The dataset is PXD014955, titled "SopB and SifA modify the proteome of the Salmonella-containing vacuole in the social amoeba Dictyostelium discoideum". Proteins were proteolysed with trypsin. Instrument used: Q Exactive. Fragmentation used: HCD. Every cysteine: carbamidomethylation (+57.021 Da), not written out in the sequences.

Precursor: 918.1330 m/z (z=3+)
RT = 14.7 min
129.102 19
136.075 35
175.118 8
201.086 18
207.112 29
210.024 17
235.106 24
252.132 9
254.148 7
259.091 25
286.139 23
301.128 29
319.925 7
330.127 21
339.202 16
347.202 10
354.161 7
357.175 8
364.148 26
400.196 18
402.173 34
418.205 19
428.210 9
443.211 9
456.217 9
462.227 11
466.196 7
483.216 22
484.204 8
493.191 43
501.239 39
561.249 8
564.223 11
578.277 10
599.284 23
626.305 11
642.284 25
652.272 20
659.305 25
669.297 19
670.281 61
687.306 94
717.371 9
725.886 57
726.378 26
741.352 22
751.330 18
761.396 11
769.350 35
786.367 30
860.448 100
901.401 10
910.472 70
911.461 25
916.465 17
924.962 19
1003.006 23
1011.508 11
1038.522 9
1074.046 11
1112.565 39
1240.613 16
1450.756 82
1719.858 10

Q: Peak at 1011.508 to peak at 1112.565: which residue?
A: That is a gap of 101.057, so it matches threonine (T) (residue mass 101.048).

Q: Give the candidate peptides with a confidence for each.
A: YAEEIAAGVEPTAPLQTTPTIHDTAR
Confidence in the match: 99%

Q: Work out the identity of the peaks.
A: 136.075 -> imm Y | 175.118 -> y1 | 201.086 -> int AE | 207.112 -> a2 | 235.106 -> b2 | 259.091 -> int EE | 286.139 -> int GVE | 330.127 -> int AEE | 339.202 -> int PLQ | 347.202 -> y3 | 357.175 -> int AGVE | 364.148 -> b3 | 428.210 -> int QTTP | 443.211 -> int AEEI | 462.227 -> y4 | 493.191 -> b4 | 599.284 -> y5 | 659.305 -> b6-H2O | 717.371 -> y13-NH3 2+ | 725.886 -> y13 2+ | 761.396 -> y14 2+ | 860.448 -> y16 2+ | 910.472 -> y8 | 916.465 -> y17-NH3 2+ | 924.962 -> y17 2+ | 1003.006 -> y19 2+ | 1011.508 -> y9 | 1038.522 -> y20 2+ | 1074.046 -> y21 2+ | 1112.565 -> y10 | 1240.613 -> y11 | 1450.756 -> y13 | 1719.858 -> y16

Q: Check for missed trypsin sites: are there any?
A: There are none.

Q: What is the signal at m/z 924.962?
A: The peak at m/z 924.962 is assigned to y17 2+, which represents the last 17 residues (EPTAPLQTTPTIHDTAR), charge 2+.